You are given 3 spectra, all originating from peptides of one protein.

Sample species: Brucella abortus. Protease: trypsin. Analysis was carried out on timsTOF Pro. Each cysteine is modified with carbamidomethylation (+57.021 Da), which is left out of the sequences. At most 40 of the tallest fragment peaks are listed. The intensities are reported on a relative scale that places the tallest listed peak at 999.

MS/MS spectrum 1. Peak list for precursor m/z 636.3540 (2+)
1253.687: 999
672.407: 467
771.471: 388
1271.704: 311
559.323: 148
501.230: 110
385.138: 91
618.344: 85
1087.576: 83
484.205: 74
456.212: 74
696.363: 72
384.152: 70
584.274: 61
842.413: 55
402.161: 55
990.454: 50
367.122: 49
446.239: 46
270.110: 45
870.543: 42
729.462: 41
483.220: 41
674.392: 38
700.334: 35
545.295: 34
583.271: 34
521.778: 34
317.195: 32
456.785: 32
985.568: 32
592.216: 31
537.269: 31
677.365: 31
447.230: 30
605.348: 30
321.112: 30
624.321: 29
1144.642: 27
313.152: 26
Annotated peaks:
y3 317.195
y4 446.239
y5 559.323
y6 672.407
y7 771.471
y8 870.543
y9 985.568
b4 402.161
b5 501.230
b3-NH3 270.110
b4-H2O 384.152
b4-NH3 385.138
b5-H2O 483.220
b5-NH3 484.205
b6-NH3 583.271
b7-NH3 696.363
prec 1271.704
Likeliest peptide: QGTDVVLIEAAR
Reliability: very high
Lower-ranked matches: none

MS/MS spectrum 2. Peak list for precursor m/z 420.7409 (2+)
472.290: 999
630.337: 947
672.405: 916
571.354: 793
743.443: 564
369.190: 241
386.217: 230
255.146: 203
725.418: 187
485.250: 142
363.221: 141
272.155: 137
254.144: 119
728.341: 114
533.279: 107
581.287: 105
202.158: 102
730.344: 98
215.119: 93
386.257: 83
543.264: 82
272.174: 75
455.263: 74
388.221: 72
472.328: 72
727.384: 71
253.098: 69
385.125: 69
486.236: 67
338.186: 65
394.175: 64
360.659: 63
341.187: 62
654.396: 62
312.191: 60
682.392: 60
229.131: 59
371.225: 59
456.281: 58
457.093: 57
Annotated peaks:
y4 386.217
y5 533.279
y6 630.337
y7 727.384
b4 455.263
y4-NH3 369.190
Likeliest peptide: IPPFPGGR
Reliability: very high
Lower-ranked matches: none

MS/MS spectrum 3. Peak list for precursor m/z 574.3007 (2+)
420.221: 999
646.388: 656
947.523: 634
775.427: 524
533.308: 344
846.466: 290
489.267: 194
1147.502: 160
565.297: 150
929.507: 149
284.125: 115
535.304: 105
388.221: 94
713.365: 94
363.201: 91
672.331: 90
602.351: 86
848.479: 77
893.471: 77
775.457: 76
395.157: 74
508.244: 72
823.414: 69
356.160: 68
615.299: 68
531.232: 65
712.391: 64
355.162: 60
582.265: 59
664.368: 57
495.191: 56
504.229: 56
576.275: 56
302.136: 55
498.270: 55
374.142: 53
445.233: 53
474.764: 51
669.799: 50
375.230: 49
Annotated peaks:
y3 363.201
y4 420.221
y5 533.308
y6 646.388
y7 775.427
y7^2 388.221
y8 846.466
y9 947.523
b3 302.136
b6 615.299
y9-H2O 929.507
b3-H2O 284.125
b4-H2O 355.162
prec-H2O^2 565.297
Likeliest peptide: AETAELLGTSR
Reliability: very high
Lower-ranked matches: none

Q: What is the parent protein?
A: D-amino acid oxidase family protein (BruAb2_0462, Q578Q0).

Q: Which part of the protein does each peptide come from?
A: QGTDVVLIEAAR (54-65), AETAELLGTSR (164-174), IPPFPGGR (401-408).

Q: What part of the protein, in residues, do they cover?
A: Coverage: 31 of 428 residues, 7%.